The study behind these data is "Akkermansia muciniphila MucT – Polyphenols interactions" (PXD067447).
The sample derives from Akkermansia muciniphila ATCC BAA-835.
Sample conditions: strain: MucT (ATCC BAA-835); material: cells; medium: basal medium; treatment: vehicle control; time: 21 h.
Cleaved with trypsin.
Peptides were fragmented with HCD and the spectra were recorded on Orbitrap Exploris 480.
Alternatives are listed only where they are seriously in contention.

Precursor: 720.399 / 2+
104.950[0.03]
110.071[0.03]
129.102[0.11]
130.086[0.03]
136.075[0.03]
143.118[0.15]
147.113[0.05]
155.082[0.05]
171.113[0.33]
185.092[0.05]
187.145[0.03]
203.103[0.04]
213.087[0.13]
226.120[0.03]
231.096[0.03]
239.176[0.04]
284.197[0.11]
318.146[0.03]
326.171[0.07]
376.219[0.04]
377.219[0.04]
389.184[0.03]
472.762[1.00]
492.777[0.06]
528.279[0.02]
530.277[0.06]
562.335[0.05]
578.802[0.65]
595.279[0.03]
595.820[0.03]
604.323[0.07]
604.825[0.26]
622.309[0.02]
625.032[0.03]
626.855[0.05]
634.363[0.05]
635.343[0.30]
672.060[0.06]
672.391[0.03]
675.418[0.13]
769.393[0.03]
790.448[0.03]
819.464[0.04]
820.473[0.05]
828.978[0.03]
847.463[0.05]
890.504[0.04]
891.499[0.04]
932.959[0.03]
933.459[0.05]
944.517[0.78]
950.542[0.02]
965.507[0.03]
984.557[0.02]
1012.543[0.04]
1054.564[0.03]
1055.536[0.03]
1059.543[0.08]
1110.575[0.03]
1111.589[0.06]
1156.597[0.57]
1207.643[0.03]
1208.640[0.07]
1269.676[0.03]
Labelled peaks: y(3) at 377.22 | y(5) at 562.34 | y(6) at 675.42 | y(7) at 790.45 | y(8) at 847.46 | y(9) at 944.52 | y(9)^2+ at 472.76 | y(10) at 1059.54 | y(10)^2+ at 530.28 | y(11) at 1156.60 | y(11)^2+ at 578.80 | y(12) at 1269.68 | y(12)^2+ at 635.34 | b(2) at 171.11 | b(3) at 284.20 | a(2) at 143.12 | internal PG at 155.08 | internal PD-CO at 185.09 | internal TT at 203.10 | internal PD at 213.09 | internal LPD at 326.17
Possible identities:
1) AVLPDPGDLGKTTR (prob. 99%)
Share of listed intensity explained: 71%
Bond coverage: 9 of 13
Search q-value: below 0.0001
Protein match: Saccharopine dehydrogenase (Amuc_0148, B2ULU8)
Taxon: Akkermansia muciniphila
Order not fixed by the main ion series: A1-V2, G10-K11, T12-R14